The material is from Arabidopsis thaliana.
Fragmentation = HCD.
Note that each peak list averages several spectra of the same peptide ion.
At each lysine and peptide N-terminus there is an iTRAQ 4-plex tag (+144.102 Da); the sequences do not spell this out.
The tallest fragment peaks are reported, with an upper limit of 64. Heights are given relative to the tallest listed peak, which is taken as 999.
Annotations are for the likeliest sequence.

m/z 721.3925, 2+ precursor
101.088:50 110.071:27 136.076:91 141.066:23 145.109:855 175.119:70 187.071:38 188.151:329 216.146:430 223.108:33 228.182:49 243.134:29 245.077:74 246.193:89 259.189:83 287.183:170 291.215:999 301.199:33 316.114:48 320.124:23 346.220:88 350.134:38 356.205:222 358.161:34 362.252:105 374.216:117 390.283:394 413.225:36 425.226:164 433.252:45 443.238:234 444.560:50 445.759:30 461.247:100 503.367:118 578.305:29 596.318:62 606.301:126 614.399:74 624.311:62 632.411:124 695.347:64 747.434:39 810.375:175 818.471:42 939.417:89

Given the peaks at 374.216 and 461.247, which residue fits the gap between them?
Between the peaks lies a gap of 87.031, matching serine (S), for which the residue mass is 87.032.

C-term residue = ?
K = lysine.

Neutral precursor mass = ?
Taking the proton mass 1.00728 off the m/z and then multiplying by 2 gives 1440.770 Da.

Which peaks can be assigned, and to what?
291.215 → y1
390.283 → y2
503.367 → y3
632.411 → y4
747.434 → y5
818.471 → y6
578.305 → y9^2+
216.146 → b1
287.183 → b2
374.216 → b3
461.247 → b4
624.311 → b5
695.347 → b6
810.375 → b7
939.417 → b8
614.399 → y4-H2O
356.205 → b3-H2O
443.238 → b4-H2O
606.301 → b5-H2O
188.151 → a1
259.189 → a2
346.220 → a3
433.252 → a4
596.318 → a5
187.071 → AD internal
243.134 → EL internal
245.077 → DE internal
316.114 → ADE internal
350.134 → YAD internal
358.161 → DEL internal
136.076 → imm(Y)
145.109 → cleaved tag

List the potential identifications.
AASSYADELVK 99%

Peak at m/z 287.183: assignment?
That peak, m/z 287.183, is b2: the first 2 residues (AA), charge 1+.

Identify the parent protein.
Fructose-bisphosphate aldolase 2, chloroplastic (FBA2, Q944G9), residues 47 to 57.